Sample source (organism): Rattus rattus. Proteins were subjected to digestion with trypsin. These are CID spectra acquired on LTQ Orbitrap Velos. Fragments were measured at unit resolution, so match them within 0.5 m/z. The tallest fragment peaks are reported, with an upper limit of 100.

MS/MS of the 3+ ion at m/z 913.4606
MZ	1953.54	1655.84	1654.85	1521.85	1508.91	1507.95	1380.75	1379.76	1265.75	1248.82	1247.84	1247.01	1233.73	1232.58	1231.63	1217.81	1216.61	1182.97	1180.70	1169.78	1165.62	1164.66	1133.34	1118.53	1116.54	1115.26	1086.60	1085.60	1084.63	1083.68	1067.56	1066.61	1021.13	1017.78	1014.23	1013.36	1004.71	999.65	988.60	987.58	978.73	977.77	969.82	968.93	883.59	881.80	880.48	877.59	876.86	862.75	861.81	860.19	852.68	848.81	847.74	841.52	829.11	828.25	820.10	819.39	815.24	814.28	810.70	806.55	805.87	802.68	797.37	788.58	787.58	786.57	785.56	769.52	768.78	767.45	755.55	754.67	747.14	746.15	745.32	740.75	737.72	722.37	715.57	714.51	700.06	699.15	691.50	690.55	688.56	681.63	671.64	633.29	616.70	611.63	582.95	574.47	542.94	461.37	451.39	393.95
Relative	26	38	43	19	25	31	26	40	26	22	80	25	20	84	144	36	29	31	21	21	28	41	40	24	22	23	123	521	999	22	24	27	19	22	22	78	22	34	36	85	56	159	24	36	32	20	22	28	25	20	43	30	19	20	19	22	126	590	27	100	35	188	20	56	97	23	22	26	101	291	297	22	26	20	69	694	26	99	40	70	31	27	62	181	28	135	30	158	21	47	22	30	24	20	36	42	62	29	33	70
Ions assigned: 714.51 (y6); 785.56 (y7 +A); 987.58 (y9 +SD); 1084.63 (y10 +P); 542.94 (y10++); 1231.63 (y11 +F); 461.37 (b1 +(itraq8)-R); 574.47 (b2 +L); 1017.78 (b7); 1164.66 (b8 +F); 582.95 (b8++); 1265.75 (b9 +T); 1379.76 (b10 +N); 690.55 (b10++); 1507.95 (b11 +Q); 754.67 (b11++); 1654.85 (b12 +F); 828.25 (b12++); 977.77 (b15++ +PSD); 1066.61 (y10-H2O); 769.52 (b4-NH3); 999.65 (b7-H2O); 819.39 (b12-H2O++ or b12-NH3++); 715.57 (y6 isotope); 988.60 (y9 isotope); 1085.60 (y10 isotope); 1165.62 (b8 isotope); 1232.58 (y11 isotope); 1380.75 (b10 isotope); 1508.91 (b11 isotope); 1655.84 (b12 isotope)
Peptide matches:
1. (itraq8)-RLPDGSSFTNQFPSDAPLEEAR | 0.99
Molecular formula: C112[13C]7H184N33[15N]O40 | Calculated monoisotopic mass: 2737.3614 Da | Error: -0.5 ppm | Cleavages seen: 11 of 21 | Peptide ends: one end was not made by the enzyme | Stretches of unproven order: P3-S7, S14-D15, P17-R22